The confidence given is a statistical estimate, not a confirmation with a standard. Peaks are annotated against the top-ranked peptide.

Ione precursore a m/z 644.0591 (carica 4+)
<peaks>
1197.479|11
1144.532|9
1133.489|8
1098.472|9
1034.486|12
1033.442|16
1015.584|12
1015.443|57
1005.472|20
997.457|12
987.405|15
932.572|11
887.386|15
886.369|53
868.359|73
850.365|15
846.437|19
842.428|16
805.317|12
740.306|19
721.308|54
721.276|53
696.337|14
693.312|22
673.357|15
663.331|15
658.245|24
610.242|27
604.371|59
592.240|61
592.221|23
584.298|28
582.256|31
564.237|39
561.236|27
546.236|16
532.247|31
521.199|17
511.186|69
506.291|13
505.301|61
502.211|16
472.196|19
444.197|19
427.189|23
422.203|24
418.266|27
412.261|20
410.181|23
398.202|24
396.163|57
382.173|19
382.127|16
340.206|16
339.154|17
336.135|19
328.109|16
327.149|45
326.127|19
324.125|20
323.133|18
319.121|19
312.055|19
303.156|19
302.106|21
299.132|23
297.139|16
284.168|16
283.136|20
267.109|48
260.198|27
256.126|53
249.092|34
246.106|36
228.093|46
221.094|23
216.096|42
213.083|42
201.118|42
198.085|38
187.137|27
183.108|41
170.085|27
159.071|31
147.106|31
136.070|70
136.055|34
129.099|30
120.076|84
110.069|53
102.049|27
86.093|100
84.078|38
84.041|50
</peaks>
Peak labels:
y2 +LK: 260.198
y4 +SA: 418.266
y5 +S: 505.301
y6 +V: 604.371
b5: 610.242
b7 +EF: 886.369
b8 +F: 1033.442
y11-H2O: 1015.584
b5-H2O: 592.240
b6-H2O: 721.276
b7-H2O: 868.359
a5: 582.256
imm(H): 110.069
Likeliest peptide: EVDEHEFFYSQETGGTIVSSALK (90%)
Calculated monoisotopic mass: 2572.1969 Da | Error: +4.0 ppm | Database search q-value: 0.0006 | Taxon: Klebsiella pneumoniae | Order not fixed by the main ion series: E1-H5, E6-F7, Y9-I17, S20-A21, L22-K23

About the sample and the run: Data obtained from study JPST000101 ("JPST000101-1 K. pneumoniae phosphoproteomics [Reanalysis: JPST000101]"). Sampled organism(s): Klebsiella pneumoniae. Cleaved with trypsin. Measured on TripleTOF 5600.